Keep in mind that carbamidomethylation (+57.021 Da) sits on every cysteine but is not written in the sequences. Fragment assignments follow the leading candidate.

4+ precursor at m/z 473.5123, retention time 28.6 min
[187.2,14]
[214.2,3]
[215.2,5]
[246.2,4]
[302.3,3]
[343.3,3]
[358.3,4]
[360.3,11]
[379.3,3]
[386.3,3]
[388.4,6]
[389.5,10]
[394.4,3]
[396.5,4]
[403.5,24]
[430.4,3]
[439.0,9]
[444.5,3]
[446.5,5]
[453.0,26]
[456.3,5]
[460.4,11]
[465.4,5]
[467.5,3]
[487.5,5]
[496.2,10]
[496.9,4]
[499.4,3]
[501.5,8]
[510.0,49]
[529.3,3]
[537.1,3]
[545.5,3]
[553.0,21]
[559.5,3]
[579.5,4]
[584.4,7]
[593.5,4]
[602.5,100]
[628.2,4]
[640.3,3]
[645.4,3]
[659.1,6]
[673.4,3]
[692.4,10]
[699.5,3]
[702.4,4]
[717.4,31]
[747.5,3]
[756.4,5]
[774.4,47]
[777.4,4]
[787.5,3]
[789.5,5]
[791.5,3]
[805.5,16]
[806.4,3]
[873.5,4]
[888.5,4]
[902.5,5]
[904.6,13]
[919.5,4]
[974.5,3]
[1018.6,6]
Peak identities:
602.5  y5
510.0  b9²⁺
774.4  y7
717.4  y6
453.0  b8²⁺
403.5  b7²⁺
805.5  b7
904.6  b8
360.3  y3
692.4  b6
584.4  y5-H2O
1018.6  b9
756.4  y7-H2O
456.3  y4-NH3
873.5  y8
246.2  y2
214.2  a2
806.4  b7 13C
379.3  b3
559.5  b10²⁺
787.5  b7-H2O
645.4  b12²⁺
Shortlist:
1. IKHPSEIVNVGDEINVK, near certain
Calculated mass: 1890.0211 Da | Mass error: -0.5 ppm | Bond coverage: 10 of 16 | Order not shown by the fragments: I1-H3, P4-E6, E13-I14, V16-K17

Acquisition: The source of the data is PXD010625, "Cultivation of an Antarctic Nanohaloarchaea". Conditions of this sample: run type: fraction series; organism: Candidatus Nanohaloarchaeum antarcticus with Halorubrum lacusprofundi (enrichment co-culture); material: cells (whole cell protein extract); extract: SDS-PAGE gel slice, in-gel trypsin digest; fraction: gel slice 52-95 kDa. The digestion used trypsin. The experiment used Orbitrap Fusion Lumos as its mass spectrometer. The fragment scans are low resolution (about ±0.5 m/z).